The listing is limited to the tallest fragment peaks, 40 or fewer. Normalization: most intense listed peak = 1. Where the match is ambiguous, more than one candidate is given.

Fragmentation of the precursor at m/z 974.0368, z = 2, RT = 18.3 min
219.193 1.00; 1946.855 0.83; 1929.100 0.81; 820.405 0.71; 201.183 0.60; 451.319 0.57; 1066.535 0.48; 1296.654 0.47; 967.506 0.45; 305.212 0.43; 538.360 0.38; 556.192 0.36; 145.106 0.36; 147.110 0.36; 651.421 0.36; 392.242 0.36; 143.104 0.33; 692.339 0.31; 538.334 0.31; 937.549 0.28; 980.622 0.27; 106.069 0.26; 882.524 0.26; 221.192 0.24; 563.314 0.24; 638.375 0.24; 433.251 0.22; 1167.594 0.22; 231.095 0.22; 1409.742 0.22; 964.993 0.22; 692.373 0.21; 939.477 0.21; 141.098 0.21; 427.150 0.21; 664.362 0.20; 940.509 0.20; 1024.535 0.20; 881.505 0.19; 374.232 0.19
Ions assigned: 451.32 (y1), 538.36 (y2), 392.24 (b1), 563.31 (b3), 692.34 (b4), 820.41 (b5), 1066.54 (b7), 1167.59 (b8), 1296.65 (b9), 1409.74 (b10), 664.36 (a4), 305.21 (intact tag)
Likeliest peptide: (+304.21)-SGNEQFVTELSK(+304.21)
ID confidence: 0.99
PTMs: an iTRAQ 8-plex tag on the N-terminus and an iTRAQ 8-plex tag on K12
Calculated monoisotopic mass: 1946.0570 Da
Error: +1.0 ppm
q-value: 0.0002
Protein match: Dolichyl-diphosphooligosaccharide--protein glycosyltransferase 48 kDa subunit (Ahy_B03g068147, A0A445A8R7)
Organism: Arachis hypogaea
Stretches of unproven order: G2-N3, F6-V7

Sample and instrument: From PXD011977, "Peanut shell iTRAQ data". Biological source: Arachis hypogaea. Recorded for this sample: run type: fraction series; material: shell; extract: high-pH reversed-phase peptide fraction; itraq channels: mixed treatment conditions. The digest was prepared with trypsin. Mass spectrometer: TripleTOF 5600.